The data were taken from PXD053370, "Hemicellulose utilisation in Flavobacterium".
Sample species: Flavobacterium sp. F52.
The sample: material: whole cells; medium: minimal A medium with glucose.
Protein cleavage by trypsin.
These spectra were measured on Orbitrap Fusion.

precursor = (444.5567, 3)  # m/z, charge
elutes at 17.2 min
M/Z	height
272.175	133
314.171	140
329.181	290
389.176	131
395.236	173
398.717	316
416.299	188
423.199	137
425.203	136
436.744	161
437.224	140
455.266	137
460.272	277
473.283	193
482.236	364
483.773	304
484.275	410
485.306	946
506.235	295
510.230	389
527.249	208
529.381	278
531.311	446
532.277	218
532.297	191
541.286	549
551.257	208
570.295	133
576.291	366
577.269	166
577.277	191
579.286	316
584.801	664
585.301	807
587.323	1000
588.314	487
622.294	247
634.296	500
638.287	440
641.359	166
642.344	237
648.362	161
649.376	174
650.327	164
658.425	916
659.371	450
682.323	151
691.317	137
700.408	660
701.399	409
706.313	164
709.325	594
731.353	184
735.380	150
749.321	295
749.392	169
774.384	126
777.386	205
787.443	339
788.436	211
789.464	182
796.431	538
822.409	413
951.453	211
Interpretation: YSDGLHQAIEAK - 0.99
Modified residues: none
Chemical formula: C58H90N16O20
Mass error: -2.6 ppm
Share of listed intensity explained: 30%
Bonds covered: 8 of 11
Fragment assignments: {"585.30": "y11++ isotope", "584.80": "y11++", "541.29": "y10++", "796.43": "y7", "659.37": "y6", "531.31": "y5", "576.29": "y11-NH3++", "398.72": "y7++", "483.77": "y9++", "329.18": "y3-H2O", "460.27": "y4", "642.34": "y6-NH3", "532.28": "y10-H2O++", "641.36": "y6-H2O", "314.17": "AIE internal", "423.20": "DGLH internal", "455.27": "y8++"}
Probably co-isolated: TSLNNALR (2+), giving y4 473.28, y5 587.32, y6 700.41, y7 787.44